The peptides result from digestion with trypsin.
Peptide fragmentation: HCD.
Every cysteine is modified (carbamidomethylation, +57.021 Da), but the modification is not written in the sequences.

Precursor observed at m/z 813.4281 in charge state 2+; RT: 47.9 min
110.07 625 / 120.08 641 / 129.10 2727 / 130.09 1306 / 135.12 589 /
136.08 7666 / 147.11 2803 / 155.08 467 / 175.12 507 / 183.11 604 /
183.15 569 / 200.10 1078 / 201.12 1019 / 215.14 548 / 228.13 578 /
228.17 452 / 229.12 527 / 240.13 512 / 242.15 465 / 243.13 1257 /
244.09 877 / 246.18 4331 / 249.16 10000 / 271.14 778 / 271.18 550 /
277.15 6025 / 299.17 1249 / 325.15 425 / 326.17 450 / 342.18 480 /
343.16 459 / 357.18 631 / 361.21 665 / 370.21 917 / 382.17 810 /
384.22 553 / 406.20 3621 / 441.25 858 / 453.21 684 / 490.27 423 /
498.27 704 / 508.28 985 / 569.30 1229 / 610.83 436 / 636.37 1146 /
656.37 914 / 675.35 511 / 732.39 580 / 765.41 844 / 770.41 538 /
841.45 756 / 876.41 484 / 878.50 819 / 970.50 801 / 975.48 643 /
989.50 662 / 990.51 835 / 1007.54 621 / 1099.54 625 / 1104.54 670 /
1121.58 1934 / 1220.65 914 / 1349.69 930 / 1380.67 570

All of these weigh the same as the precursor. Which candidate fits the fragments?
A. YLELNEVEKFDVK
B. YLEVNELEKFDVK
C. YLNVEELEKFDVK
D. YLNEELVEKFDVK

Answer: B, YLEVNELEKFDVK. b and y ions with a match: 13 for A, 16 for B, 13 for C and 10 for D.

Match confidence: secure
Ions assigned:
y1	147.11
y2	246.18
y3	361.21
y4	508.28
y5	636.37
y6	765.41
y7	878.50
y8	1007.54
y9	1121.58
y10	1220.65
y10²⁺	610.83
y11	1349.69
y11²⁺	675.35
b2	277.15
b3	406.20
b11	1380.67
y1-H2O	129.10
y1-NH3	130.09
y2-H2O	228.17
y4-H2O	490.27
y8-NH3	990.51
a2	249.16
internal EV-CO	201.12
internal LE-CO	215.14
internal EV	229.12
internal LE	243.13
internal NE	244.09
internal EVN-H2O	325.15
internal EVN	343.16
internal NEL	357.18
F immonium	120.08
Y immonium	136.08